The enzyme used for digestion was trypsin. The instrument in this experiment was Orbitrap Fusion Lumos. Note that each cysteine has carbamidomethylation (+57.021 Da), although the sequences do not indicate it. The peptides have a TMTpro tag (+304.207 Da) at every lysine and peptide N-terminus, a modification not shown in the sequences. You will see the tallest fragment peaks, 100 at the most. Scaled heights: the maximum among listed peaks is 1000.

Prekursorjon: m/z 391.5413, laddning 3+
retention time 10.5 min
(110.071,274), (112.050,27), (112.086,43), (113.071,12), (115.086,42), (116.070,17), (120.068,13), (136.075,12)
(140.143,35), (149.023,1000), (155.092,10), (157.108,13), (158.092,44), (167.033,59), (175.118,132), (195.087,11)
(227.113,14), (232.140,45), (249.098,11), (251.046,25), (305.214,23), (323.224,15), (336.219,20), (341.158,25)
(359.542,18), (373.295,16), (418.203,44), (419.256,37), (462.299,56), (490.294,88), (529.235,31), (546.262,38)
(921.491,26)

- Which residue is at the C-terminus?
  That is arginine (R).

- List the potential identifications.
  GGAHQGEGR
Certainty: 99%
Also possible: none in contention

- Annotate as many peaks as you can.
  y1 175.118, y2 232.140, y4 418.203, y5 546.262, b2 419.256, b3 490.294, y1-H2O 157.108, y1-NH3 158.092, y5-NH3 529.235, a3 462.299, imm(H) 110.071, imm(R-NH3) 112.086, tag ion 305.214

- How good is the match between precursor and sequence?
  Error +0.2 ppm vs. calculated m/z 391.5412.

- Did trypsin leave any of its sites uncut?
  Count: 0.

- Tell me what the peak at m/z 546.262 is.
  That peak, m/z 546.262, is y5: the last 5 residues (QGEGR), charge 1+.